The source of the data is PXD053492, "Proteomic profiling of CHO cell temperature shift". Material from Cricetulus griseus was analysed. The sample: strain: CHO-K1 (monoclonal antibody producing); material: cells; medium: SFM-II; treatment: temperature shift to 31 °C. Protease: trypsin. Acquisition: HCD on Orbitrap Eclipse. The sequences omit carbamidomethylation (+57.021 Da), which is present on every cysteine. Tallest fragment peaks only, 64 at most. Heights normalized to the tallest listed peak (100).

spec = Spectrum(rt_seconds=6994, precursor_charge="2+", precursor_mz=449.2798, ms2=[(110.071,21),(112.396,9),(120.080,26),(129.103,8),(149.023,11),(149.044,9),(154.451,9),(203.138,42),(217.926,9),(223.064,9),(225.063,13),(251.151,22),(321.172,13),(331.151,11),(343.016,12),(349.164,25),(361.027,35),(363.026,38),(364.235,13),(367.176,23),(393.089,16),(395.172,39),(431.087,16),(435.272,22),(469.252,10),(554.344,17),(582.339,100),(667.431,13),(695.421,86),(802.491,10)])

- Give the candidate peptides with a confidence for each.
    HLLAFLLA	0.98

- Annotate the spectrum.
  imm. H 110.071, imm. F 120.080, y2 203.138, b2 251.151, b3 364.235, b4 435.272, a5 554.344, b5 582.339, a6 667.431, b6 695.421

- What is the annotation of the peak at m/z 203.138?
  The peak at m/z 203.138 is assigned to y2, which represents the last 2 residues (LA), charge 1+.